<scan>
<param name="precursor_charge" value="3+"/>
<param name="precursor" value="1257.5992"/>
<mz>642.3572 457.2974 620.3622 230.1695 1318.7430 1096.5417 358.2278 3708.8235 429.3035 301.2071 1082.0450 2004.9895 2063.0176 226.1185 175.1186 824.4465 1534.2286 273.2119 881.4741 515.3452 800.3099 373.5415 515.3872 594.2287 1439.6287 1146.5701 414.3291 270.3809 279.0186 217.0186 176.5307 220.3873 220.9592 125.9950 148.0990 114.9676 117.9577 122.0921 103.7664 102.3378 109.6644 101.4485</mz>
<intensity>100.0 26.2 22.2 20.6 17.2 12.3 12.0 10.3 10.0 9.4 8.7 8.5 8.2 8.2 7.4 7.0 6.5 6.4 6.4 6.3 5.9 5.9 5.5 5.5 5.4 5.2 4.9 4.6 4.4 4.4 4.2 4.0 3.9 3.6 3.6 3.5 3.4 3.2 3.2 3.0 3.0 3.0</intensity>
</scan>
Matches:
1. (tmt)-AGVYPEK(tmt)DQAENEDGVQENTFSM(ox)DPQLER [fairly high]
Precursor mass error: -0.7 ppm | Matched intensity: 61% | Backbone bonds with an ion: 8 of 28 | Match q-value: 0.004 | Observed mass: 3769.776 Da
Fragment assignments:
175.1186	y1
226.1185	internal-PQ
230.1695	whole tag
273.2119	a1
301.2071	b1
358.2278	b2
429.3035	a3
457.2974	b3
620.3622	b4
642.3572	y5
1318.7430	b8
2004.9895	b14

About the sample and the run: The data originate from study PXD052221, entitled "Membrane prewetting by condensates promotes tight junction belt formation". Biological source: Canis lupus familiaris. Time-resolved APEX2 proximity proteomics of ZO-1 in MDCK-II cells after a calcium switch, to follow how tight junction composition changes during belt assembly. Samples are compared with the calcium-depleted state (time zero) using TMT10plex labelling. Cleavage enzyme: trypsin. Spectra from Orbitrap Fusion Lumos.